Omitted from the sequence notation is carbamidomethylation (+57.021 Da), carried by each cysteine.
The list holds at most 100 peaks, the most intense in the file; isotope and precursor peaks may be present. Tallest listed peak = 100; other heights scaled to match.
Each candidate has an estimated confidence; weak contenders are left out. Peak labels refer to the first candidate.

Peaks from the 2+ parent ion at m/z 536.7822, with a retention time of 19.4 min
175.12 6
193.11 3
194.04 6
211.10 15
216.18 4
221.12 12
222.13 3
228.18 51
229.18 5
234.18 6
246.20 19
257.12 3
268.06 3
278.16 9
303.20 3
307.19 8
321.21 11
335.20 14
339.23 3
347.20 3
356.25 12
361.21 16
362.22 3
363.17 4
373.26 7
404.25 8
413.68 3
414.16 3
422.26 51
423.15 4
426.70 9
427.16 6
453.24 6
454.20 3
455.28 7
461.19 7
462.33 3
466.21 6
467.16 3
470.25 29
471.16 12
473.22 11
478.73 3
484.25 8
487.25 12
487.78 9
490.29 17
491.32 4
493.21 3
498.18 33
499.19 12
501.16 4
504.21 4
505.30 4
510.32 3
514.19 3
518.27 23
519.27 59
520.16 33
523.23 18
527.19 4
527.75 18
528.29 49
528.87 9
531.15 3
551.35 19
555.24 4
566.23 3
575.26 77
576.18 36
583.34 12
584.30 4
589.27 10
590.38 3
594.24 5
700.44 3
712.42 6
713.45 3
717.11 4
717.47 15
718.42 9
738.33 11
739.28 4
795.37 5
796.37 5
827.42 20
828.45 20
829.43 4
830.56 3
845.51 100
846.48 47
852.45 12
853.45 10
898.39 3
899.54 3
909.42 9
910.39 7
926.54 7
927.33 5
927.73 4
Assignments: 246.20 y2+ +VK, 361.21 y3+ +D, 490.29 y4+ +E, 589.27 y5+ +V, 717.47 y6+ +Q, 845.51 y7+ +Q, 487.25 y8++ +Q, 228.18 b2+ +VQ, 356.25 b3+ +Q, 484.25 b4+ +Q, 583.34 b5+ +V, 712.42 b6+ +E, 827.42 b7+ +D, 926.54 b8+ +V, 473.22 y4-NH3+, 211.10 b2-NH3+, 339.23 b3-NH3+, 466.21 b4-H2O+, 909.42 b8-NH3+, 527.75 p-H2O++, 362.22 y3+ 13C, 491.32 y4+ 13C, 584.30 b5+ 13C, 590.38 y5+ 13C, 713.45 b6+ 13C, 718.42 y6+ 13C, 846.48 y7+ 13C
Proposed sequence: VQQQVEDVK (confidence 99%)
Formula: C45H77N13O17
Calculated monoisotopic mass: 1071.5560 Da
Bonds covered: 8 of 8
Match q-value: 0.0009
Observed mass: 1071.550 Da
Order not fixed by the main ion series: none

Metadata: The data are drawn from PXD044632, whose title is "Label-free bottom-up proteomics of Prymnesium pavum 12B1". Sample source (organism): Prymnesium parvum. Recorded for this sample: strain: 12B1; material: lyophilized cell pellet; extract: tryptic peptides (urea/SDS lysate). Proteins were digested with trypsin. Instrument: Orbitrap Fusion; fragmentation: CID. Fragment masses are of low resolution, good to about 0.5 m/z.